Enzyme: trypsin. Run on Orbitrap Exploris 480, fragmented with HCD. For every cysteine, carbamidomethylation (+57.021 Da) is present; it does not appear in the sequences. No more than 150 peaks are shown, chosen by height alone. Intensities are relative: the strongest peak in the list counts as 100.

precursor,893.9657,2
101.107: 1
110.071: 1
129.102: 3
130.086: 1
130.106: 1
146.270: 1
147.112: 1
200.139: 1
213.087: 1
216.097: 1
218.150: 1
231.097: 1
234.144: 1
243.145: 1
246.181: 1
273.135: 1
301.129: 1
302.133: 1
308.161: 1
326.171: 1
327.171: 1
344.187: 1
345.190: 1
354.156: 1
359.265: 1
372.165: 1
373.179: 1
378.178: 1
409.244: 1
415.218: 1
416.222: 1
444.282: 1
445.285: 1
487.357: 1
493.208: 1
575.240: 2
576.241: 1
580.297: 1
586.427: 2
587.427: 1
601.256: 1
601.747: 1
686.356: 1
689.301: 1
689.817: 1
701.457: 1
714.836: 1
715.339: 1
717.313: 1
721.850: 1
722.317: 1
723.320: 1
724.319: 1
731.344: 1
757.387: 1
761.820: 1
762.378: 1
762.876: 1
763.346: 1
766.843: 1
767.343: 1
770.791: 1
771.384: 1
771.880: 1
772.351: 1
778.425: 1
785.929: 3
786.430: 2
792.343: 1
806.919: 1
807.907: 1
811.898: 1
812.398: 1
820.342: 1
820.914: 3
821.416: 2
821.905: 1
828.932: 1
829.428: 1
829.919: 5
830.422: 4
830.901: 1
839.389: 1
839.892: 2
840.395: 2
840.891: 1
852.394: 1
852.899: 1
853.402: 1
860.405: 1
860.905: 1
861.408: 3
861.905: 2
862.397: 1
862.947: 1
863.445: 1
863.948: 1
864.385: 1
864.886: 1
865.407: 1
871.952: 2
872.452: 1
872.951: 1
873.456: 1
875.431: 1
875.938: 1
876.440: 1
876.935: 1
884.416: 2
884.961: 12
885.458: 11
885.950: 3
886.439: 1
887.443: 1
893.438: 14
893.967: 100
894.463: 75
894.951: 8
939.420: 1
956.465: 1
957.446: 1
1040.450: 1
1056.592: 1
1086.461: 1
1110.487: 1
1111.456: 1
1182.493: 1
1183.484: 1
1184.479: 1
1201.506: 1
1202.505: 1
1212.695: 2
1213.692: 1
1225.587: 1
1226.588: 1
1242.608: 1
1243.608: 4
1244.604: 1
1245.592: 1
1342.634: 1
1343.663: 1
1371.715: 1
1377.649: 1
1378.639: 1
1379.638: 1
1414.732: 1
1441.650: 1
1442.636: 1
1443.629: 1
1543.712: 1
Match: TDRSDRPEEDVKIVK
Chance of being right: 99%
Could also be: none
Modifications: none | Formula: C74H127N23O28 | Calculated monoisotopic mass: 1785.9221 Da | Error: -2.9 ppm | Bonds covered: 11 of 14 | Neutral mass: 1785.917 Da
Annotated peaks: 101.107 [imm. K] | 129.102 [y1-H2O] | 130.086 [y1-NH3] | 130.106 [y1-H2O iso1] | 147.112 [y1] | 246.181 [y2] | 359.265 [y3] | 373.179 [b3] | 487.357 [y4] | 575.240 [b5] | 576.241 [b5 iso1] | 586.427 [y5] | 587.427 [y5 iso1] | 601.256 [b10++] | 701.457 [y6] | 714.836 [b12++] | 715.339 [b12++ iso1] | 731.344 [b6] | 762.378 [b13-H2O++] | 762.876 [b13-H2O++ iso1] | 771.384 [b13++] | 771.880 [b13++ iso1] | 785.929 [y13++] | 786.430 [y13++ iso1] | 811.898 [b14-H2O++] | 812.398 [b14-NH3++] | 820.914 [b14++] | 821.416 [b14++ iso1] | 884.961 [parent-H2O++] | 885.458 [parent-H2O++ iso1] | 893.967 [parent++] | 894.463 [parent++ iso1] | 939.420 [b8-H2O] | 957.446 [b8] | 1056.592 [y9] | 1183.484 [b10-H2O] | 1184.479 [b10-H2O iso1] | 1201.506 [b10] | 1202.505 [b10 iso1] | 1212.695 [y10] | 1213.692 [y10 iso1] | 1414.732 [y12]